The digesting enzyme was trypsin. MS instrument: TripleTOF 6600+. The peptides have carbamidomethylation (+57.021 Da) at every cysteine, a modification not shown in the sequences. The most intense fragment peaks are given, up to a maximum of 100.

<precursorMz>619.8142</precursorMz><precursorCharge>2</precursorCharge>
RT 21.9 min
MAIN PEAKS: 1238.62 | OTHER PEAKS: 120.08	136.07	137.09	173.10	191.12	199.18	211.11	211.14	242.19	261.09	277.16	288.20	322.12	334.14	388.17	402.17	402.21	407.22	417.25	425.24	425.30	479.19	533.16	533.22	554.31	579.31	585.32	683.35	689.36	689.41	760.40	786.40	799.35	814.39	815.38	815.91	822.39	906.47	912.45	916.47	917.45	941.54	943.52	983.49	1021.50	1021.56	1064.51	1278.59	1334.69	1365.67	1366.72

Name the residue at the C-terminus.
Arginine [R].

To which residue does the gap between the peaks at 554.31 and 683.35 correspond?
The step is 129.04; glutamate (E) has residue mass 129.04 and matches it.

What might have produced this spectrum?
1. (pyro)-QVTLMEHEIR	0.99

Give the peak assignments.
{"y(2)": 288.20, "y(3)": 417.25, "b(4)": 425.24, "y(4)": 554.31, "y(5)": 683.35, "y(6)": 814.39, "b(7)": 822.39, "b(9)": 1064.51, "prec": 1238.62}